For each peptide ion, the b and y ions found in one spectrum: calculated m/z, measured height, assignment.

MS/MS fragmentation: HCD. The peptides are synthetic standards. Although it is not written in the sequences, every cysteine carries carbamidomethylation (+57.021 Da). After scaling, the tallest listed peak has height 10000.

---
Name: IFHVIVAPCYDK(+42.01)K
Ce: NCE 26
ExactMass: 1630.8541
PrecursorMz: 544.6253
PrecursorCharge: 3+
peak_list:
- {mz: 147.1128, intensity: 200, label: "y1"}
- {mz: 305.6892, intensity: 200, label: "b5²⁺"}
- {mz: 317.2183, intensity: 1200, label: "y2"}
- {mz: 390.7420, intensity: 200, label: "b7²⁺"}
- {mz: 398.2187, intensity: 600, label: "b3"}
- {mz: 426.6996, intensity: 10000, label: "y6²⁺"}
- {mz: 432.2453, intensity: 400, label: "y3"}
- {mz: 439.2683, intensity: 200, label: "b8²⁺"}
- {mz: 462.2182, intensity: 500, label: "y7²⁺"}
- {mz: 497.2871, intensity: 1400, label: "b4"}
- {mz: 595.3086, intensity: 1600, label: "y4"}
- {mz: 610.3712, intensity: 1500, label: "b5"}
- {mz: 617.8287, intensity: 200, label: "y10²⁺"}
- {mz: 709.4396, intensity: 1801, label: "b6"}
- {mz: 755.3392, intensity: 1400, label: "y5"}
- {mz: 780.4767, intensity: 2500, label: "b7"}
- {mz: 852.3920, intensity: 3899, label: "y6"}
- {mz: 923.4291, intensity: 200, label: "y7"}

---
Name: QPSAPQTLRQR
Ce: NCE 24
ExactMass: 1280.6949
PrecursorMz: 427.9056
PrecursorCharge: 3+
peak_list:
- {mz: 337.2088, intensity: 100, label: "y5²⁺"}
- {mz: 401.2381, intensity: 200, label: "y6²⁺"}
- {mz: 449.7645, intensity: 10000, label: "y7²⁺"}
- {mz: 485.2831, intensity: 900, label: "y8²⁺"}
- {mz: 528.7991, intensity: 5098, label: "y9²⁺"}
- {mz: 577.3254, intensity: 300, label: "y10²⁺"}

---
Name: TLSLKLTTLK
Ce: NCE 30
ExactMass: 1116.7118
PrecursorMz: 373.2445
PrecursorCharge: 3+
peak_list:
- {mz: 147.1128, intensity: 7700, label: "y1"}
- {mz: 215.1390, intensity: 3999, label: "b2"}
- {mz: 260.1969, intensity: 3201, label: "y2"}
- {mz: 302.1711, intensity: 600, label: "b3"}
- {mz: 352.2393, intensity: 3899, label: "y6²⁺"}
- {mz: 361.2445, intensity: 2400, label: "y3"}
- {mz: 408.7813, intensity: 2100, label: "y7²⁺"}
- {mz: 452.2973, intensity: 9199, label: "y8²⁺"}
- {mz: 462.2922, intensity: 5698, label: "y4"}
- {mz: 508.8394, intensity: 2100, label: "y9²⁺"}
- {mz: 543.3501, intensity: 700, label: "b5"}
- {mz: 575.3763, intensity: 10000, label: "y5"}
- {mz: 656.4341, intensity: 300, label: "b6"}
- {mz: 703.4713, intensity: 9702, label: "y6"}
- {mz: 757.4818, intensity: 800, label: "b7"}
- {mz: 816.5553, intensity: 900, label: "y7"}
- {mz: 903.5873, intensity: 600, label: "y8"}

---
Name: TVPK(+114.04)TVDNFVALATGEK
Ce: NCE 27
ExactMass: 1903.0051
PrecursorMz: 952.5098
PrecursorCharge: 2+
peak_list:
- {mz: 201.1234, intensity: 100, label: "b2"}
- {mz: 333.1768, intensity: 100, label: "y3"}
- {mz: 434.2245, intensity: 200, label: "y4"}
- {mz: 505.2617, intensity: 200, label: "y5"}
- {mz: 540.3140, intensity: 100, label: "b4"}
- {mz: 689.3828, intensity: 200, label: "y7"}
- {mz: 852.4518, intensity: 10000, label: "y15²⁺"}
- {mz: 1049.5626, intensity: 200, label: "y10"}
- {mz: 1164.5895, intensity: 200, label: "y11"}
- {mz: 1263.6580, intensity: 200, label: "y12"}
- {mz: 1364.7056, intensity: 500, label: "y13"}
- {mz: 1703.8962, intensity: 100, label: "y15"}

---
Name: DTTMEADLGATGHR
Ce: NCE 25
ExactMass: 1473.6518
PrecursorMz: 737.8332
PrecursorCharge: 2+
peak_list:
- {mz: 175.1190, intensity: 1300, label: "y1"}
- {mz: 217.0819, intensity: 400, label: "b2"}
- {mz: 312.1779, intensity: 400, label: "y2"}
- {mz: 318.1296, intensity: 3201, label: "b3"}
- {mz: 369.1993, intensity: 1899, label: "y3"}
- {mz: 449.1701, intensity: 1300, label: "b4"}
- {mz: 470.2470, intensity: 2200, label: "y4"}
- {mz: 513.7518, intensity: 900, label: "y10²⁺"}
- {mz: 541.2841, intensity: 1801, label: "y5"}
- {mz: 578.2126, intensity: 2500, label: "b5"}
- {mz: 579.2720, intensity: 2800, label: "y11²⁺"}
- {mz: 598.3056, intensity: 8701, label: "y6"}
- {mz: 629.7959, intensity: 7002, label: "y12²⁺"}
- {mz: 649.2498, intensity: 1300, label: "b6"}
- {mz: 680.3197, intensity: 1700, label: "y13²⁺"}
- {mz: 711.3896, intensity: 5698, label: "y7"}
- {mz: 764.2767, intensity: 2100, label: "b7"}
- {mz: 826.4166, intensity: 7300, label: "y8"}
- {mz: 877.3608, intensity: 1100, label: "b8"}
- {mz: 897.4537, intensity: 9702, label: "y9"}
- {mz: 934.3823, intensity: 400, label: "b9"}
- {mz: 1026.4963, intensity: 10000, label: "y10"}
- {mz: 1157.5367, intensity: 3301, label: "y11"}
- {mz: 1258.5845, intensity: 1400, label: "y12"}
- {mz: 1300.5474, intensity: 300, label: "b13"}

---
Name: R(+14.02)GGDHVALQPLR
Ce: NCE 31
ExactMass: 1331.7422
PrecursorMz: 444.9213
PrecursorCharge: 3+
peak_list:
- {mz: 175.1190, intensity: 1500, label: "y1"}
- {mz: 193.1315, intensity: 100, label: "y3²⁺"}
- {mz: 269.1300, intensity: 8901, label: "b5²⁺"}
- {mz: 288.2030, intensity: 100, label: "y2"}
- {mz: 318.6642, intensity: 3601, label: "b6²⁺"}
- {mz: 354.1828, intensity: 3799, label: "b7²⁺"}
- {mz: 385.2558, intensity: 3401, label: "y3"}
- {mz: 400.1939, intensity: 6699, label: "b4"}
- {mz: 410.7249, intensity: 500, label: "b8²⁺"}
- {mz: 467.2851, intensity: 100, label: "y8²⁺"}
- {mz: 474.7541, intensity: 300, label: "b9²⁺"}
- {mz: 513.3143, intensity: 2000, label: "y4"}
- {mz: 537.2528, intensity: 9600, label: "b5"}
- {mz: 626.3984, intensity: 4500, label: "y5"}
- {mz: 636.3212, intensity: 200, label: "b6"}
- {mz: 697.4355, intensity: 10000, label: "y6"}
- {mz: 707.3583, intensity: 200, label: "b7"}
- {mz: 796.5040, intensity: 1400, label: "y7"}
- {mz: 820.4424, intensity: 300, label: "b8"}

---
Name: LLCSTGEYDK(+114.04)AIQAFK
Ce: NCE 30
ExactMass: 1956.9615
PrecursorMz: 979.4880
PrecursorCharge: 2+
peak_list:
- {mz: 147.1128, intensity: 4399, label: "y1"}
- {mz: 227.1754, intensity: 6602, label: "b2"}
- {mz: 294.1812, intensity: 6699, label: "y2"}
- {mz: 365.2183, intensity: 8398, label: "y3"}
- {mz: 387.2061, intensity: 7798, label: "b3"}
- {mz: 493.2769, intensity: 10000, label: "y4"}
- {mz: 606.3610, intensity: 5200, label: "y5"}
- {mz: 677.3981, intensity: 5498, label: "y6"}
- {mz: 692.3488, intensity: 1200, label: "y11²⁺"}
- {mz: 742.8726, intensity: 1700, label: "y12²⁺"}
- {mz: 761.3498, intensity: 1300, label: "b7"}
- {mz: 786.3887, intensity: 2500, label: "y13²⁺"}
- {mz: 866.4040, intensity: 7402, label: "y14²⁺"}
- {mz: 919.5359, intensity: 5801, label: "y7"}
- {mz: 922.9460, intensity: 4500, label: "y15²⁺"}
- {mz: 1034.5629, intensity: 5298, label: "y8"}
- {mz: 1197.6262, intensity: 8198, label: "y9"}
- {mz: 1326.6688, intensity: 2800, label: "y10"}
- {mz: 1352.6151, intensity: 1200, label: "b11"}
- {mz: 1383.6903, intensity: 7900, label: "y11"}
- {mz: 1484.7380, intensity: 4099, label: "y12"}
- {mz: 1571.7700, intensity: 3899, label: "y13"}
- {mz: 1731.8007, intensity: 1400, label: "y14"}

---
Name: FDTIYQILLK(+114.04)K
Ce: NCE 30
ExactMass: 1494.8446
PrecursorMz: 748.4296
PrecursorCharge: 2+
peak_list:
- {mz: 147.1128, intensity: 1100, label: "y1"}
- {mz: 263.1026, intensity: 3101, label: "b2"}
- {mz: 364.1503, intensity: 6099, label: "b3"}
- {mz: 389.2507, intensity: 3301, label: "y2"}
- {mz: 477.2344, intensity: 900, label: "b4"}
- {mz: 502.3347, intensity: 2800, label: "y3"}
- {mz: 510.3160, intensity: 600, label: "y7²⁺"}
- {mz: 566.8581, intensity: 200, label: "y8²⁺"}
- {mz: 615.4188, intensity: 3899, label: "y4"}
- {mz: 617.3819, intensity: 500, label: "y9²⁺"}
- {mz: 640.2977, intensity: 400, label: "b5"}
- {mz: 674.8954, intensity: 200, label: "y10²⁺"}
- {mz: 728.5029, intensity: 3501, label: "y5"}
- {mz: 768.3563, intensity: 500, label: "b6"}
- {mz: 856.5615, intensity: 3401, label: "y6"}
- {mz: 881.4404, intensity: 500, label: "b7"}
- {mz: 994.5244, intensity: 300, label: "b8"}
- {mz: 1019.6248, intensity: 10000, label: "y7"}
- {mz: 1107.6085, intensity: 100, label: "b9"}
- {mz: 1132.7089, intensity: 1300, label: "y8"}
- {mz: 1233.7566, intensity: 800, label: "y9"}
- {mz: 1348.7834, intensity: 200, label: "y10"}
- {mz: 1349.7463, intensity: 300, label: "b10"}

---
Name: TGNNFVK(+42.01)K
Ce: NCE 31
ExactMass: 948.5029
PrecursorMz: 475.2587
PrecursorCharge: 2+
peak_list:
- {mz: 147.1128, intensity: 4199, label: "y1"}
- {mz: 159.0764, intensity: 2900, label: "b2"}
- {mz: 273.1194, intensity: 800, label: "b3"}
- {mz: 317.2183, intensity: 10000, label: "y2"}
- {mz: 387.1623, intensity: 300, label: "b4"}
- {mz: 416.2867, intensity: 5698, label: "y3"}
- {mz: 563.3552, intensity: 3501, label: "y4"}
- {mz: 677.3981, intensity: 2400, label: "y5"}
- {mz: 791.4410, intensity: 1500, label: "y6"}
- {mz: 803.4046, intensity: 300, label: "b7"}
- {mz: 848.4625, intensity: 1700, label: "y7"}

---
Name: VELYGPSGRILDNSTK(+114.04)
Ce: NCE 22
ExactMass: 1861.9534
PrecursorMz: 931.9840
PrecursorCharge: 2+
peak_list:
- {mz: 229.1183, intensity: 4399, label: "b2"}
- {mz: 261.1557, intensity: 8901, label: "y1"}
- {mz: 342.2024, intensity: 6499, label: "b3"}
- {mz: 362.2034, intensity: 5898, label: "y2"}
- {mz: 449.2354, intensity: 3601, label: "y3"}
- {mz: 505.2657, intensity: 2700, label: "b4"}
- {mz: 562.2871, intensity: 2000, label: "b5"}
- {mz: 563.2784, intensity: 3799, label: "y4"}
- {mz: 651.3441, intensity: 1300, label: "y11²⁺"}
- {mz: 678.3053, intensity: 5498, label: "y5"}
- {mz: 679.8548, intensity: 3999, label: "y12²⁺"}
- {mz: 761.3864, intensity: 7798, label: "y13²⁺"}
- {mz: 791.3893, intensity: 2400, label: "y6"}
- {mz: 817.9285, intensity: 10000, label: "y14²⁺"}
- {mz: 882.4498, intensity: 1500, label: "y15²⁺"}
- {mz: 904.4734, intensity: 1801, label: "y7"}
- {mz: 959.4945, intensity: 1500, label: "b9"}
- {mz: 1072.5786, intensity: 2600, label: "b10"}
- {mz: 1117.5961, intensity: 1400, label: "y9"}
- {mz: 1185.6626, intensity: 4600, label: "b11"}
- {mz: 1204.6281, intensity: 700, label: "y10"}
- {mz: 1300.6896, intensity: 4600, label: "b12"}
- {mz: 1301.6808, intensity: 8398, label: "y11"}
- {mz: 1358.7023, intensity: 9502, label: "y12"}
- {mz: 1414.7325, intensity: 2600, label: "b13"}
- {mz: 1501.7645, intensity: 2500, label: "b14"}
- {mz: 1521.7656, intensity: 1600, label: "y13"}
- {mz: 1602.8123, intensity: 3301, label: "b15"}